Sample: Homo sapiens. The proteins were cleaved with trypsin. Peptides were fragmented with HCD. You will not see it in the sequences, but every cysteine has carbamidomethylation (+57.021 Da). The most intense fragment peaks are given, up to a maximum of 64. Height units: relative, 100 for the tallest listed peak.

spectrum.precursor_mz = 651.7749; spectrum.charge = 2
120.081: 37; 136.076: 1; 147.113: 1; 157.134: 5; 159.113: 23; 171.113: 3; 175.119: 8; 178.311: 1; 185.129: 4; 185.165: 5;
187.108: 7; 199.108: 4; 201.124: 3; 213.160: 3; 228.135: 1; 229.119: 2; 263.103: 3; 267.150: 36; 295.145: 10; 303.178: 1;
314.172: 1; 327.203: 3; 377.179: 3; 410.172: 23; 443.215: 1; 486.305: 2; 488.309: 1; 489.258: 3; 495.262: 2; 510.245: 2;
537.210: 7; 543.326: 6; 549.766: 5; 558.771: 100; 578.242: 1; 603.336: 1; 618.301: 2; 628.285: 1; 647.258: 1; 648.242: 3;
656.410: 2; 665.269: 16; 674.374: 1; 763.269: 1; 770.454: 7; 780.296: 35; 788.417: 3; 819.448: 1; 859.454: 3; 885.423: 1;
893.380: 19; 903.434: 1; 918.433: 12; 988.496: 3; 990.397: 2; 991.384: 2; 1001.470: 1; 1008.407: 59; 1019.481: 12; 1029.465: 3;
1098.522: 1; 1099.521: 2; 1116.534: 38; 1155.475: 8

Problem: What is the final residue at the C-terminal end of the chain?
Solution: That is arginine (R).

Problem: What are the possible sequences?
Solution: FFDIDQCSDR
Confidence: 99%

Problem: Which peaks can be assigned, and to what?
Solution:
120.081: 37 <imm. F>; 136.076: 1 <n/a>; 147.113: 1 <n/a>; 157.134: 5 <n/a>; 159.113: 23 <n/a>; 171.113: 3 <n/a>; 175.119: 8 <y_1+>; 178.311: 1 <n/a>; 185.129: 4 <n/a>; 185.165: 5 <n/a>;
187.108: 7 <n/a>; 199.108: 4 <n/a>; 201.124: 3 <internal DI-CO>; 213.160: 3 <n/a>; 228.135: 1 <n/a>; 229.119: 2 <internal DI>; 263.103: 3 <internal FD>; 267.150: 36 <a_2+>; 295.145: 10 <b_2+>; 303.178: 1 <n/a>;
314.172: 1 <n/a>; 327.203: 3 <n/a>; 377.179: 3 <y_3+>; 410.172: 23 <b_3+>; 443.215: 1 <n/a>; 486.305: 2 <n/a>; 488.309: 1 <n/a>; 489.258: 3 <n/a>; 495.262: 2 <n/a>; 510.245: 2 <n/a>;
537.210: 7 <y_4+>; 543.326: 6 <n/a>; 549.766: 5 <n/a>; 558.771: 100 <n/a>; 578.242: 1 <y_9++>; 603.336: 1 <n/a>; 618.301: 2 <n/a>; 628.285: 1 <n/a>; 647.258: 1 <y_5-H2O+>; 648.242: 3 <y_5-NH3+>;
656.410: 2 <n/a>; 665.269: 16 <y_5+>; 674.374: 1 <n/a>; 763.269: 1 <y_6-NH3+>; 770.454: 7 <n/a>; 780.296: 35 <y_6+>; 788.417: 3 <n/a>; 819.448: 1 <n/a>; 859.454: 3 <n/a>; 885.423: 1 <n/a>;
893.380: 19 <y_7+>; 903.434: 1 <n/a>; 918.433: 12 <n/a>; 988.496: 3 <n/a>; 990.397: 2 <y_8-H2O+>; 991.384: 2 <y_8-NH3+>; 1001.470: 1 <n/a>; 1008.407: 59 <y_8+>; 1019.481: 12 <n/a>; 1029.465: 3 <n/a>;
1098.522: 1 <n/a>; 1099.521: 2 <n/a>; 1116.534: 38 <n/a>; 1155.475: 8 <y_9+>

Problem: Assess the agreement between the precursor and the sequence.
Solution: The calculated m/z equals 651.7746; accordingly, the error equals +0.5 ppm.